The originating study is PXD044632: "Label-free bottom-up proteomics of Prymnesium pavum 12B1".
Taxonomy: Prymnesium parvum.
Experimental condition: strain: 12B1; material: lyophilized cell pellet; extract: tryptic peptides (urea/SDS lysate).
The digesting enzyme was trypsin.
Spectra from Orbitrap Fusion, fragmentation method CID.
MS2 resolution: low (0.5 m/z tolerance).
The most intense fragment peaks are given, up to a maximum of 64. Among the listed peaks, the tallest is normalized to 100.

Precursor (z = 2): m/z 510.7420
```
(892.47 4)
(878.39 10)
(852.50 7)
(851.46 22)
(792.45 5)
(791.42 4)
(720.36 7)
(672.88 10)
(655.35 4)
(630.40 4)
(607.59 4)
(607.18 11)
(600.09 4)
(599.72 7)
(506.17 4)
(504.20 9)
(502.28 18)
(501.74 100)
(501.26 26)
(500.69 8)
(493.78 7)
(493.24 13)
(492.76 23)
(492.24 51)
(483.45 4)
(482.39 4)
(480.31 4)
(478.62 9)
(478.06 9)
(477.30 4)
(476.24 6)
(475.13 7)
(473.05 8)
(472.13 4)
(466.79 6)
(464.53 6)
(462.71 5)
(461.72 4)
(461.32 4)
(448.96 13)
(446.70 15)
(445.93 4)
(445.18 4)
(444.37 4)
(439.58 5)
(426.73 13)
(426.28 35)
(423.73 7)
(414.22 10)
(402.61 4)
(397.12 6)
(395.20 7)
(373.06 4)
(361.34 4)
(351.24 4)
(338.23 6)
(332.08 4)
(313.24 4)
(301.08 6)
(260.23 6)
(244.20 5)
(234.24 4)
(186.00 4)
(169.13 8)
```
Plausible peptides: {"AASALSEDEK": "firm, 99%"}
Elemental formula: C41H69N11O19; Calculated mass: 1019.4771 Da; Precursor error: -7.5 ppm; Explained intensity: 28%; Bond coverage: 6 of 9; Measured neutral mass: 1019.469 Da; Order taken from the database: D8-K10
Identified fragments: 501.74 parent-H2O++; 501.26 b6+; 607.18 y5+; 414.22 b5+; 878.39 y8+; 720.36 y6+; 301.08 b4+; 630.40 b7+; 791.42 y7+